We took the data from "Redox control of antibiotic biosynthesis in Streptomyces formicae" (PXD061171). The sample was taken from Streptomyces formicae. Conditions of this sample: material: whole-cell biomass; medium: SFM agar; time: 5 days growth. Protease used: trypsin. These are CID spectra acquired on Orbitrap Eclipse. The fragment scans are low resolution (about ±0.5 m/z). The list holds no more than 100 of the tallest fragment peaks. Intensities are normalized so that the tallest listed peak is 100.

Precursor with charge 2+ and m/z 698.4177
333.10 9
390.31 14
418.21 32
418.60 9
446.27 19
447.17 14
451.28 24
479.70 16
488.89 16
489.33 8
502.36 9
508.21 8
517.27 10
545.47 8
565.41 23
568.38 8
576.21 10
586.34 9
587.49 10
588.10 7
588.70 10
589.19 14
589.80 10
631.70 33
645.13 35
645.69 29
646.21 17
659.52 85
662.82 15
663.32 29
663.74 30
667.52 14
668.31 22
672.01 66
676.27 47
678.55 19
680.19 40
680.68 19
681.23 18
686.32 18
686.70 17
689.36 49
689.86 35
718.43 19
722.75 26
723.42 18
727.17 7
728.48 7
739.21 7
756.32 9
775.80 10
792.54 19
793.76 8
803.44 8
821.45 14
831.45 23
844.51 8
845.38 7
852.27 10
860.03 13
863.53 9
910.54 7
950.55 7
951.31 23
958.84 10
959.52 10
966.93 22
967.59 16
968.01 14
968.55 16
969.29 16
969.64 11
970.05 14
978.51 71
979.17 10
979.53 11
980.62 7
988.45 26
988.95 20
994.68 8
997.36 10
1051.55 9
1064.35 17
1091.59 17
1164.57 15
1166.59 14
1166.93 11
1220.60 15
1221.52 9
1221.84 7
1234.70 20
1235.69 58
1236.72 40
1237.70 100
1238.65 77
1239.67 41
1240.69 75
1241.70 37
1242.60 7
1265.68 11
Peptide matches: {"(tmtpro)-LFLNTTGIGR": "strong"}
Chemical formula: C57[13C]7H107N15[15N]2O17; Matched intensity: 15%; Backbone bonds with an ion: 7 of 9; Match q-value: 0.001; Protein match: [NiFe] hydrogenase metallocenter assembly protein HypE (KY5_7228, A0A291QL61); Location: 148-157; Species: Streptomyces formicae; Order not fixed by the main ion series: G9-R10
Fragment annotation:
390.31 → a1
418.21 → b1
565.41 → b2
678.55 → b3
689.36 → precursor-H2O++
718.43 → y7
792.54 → b4
831.45 → y8
978.51 → y9
994.68 → b6
1051.55 → b7
1164.57 → b8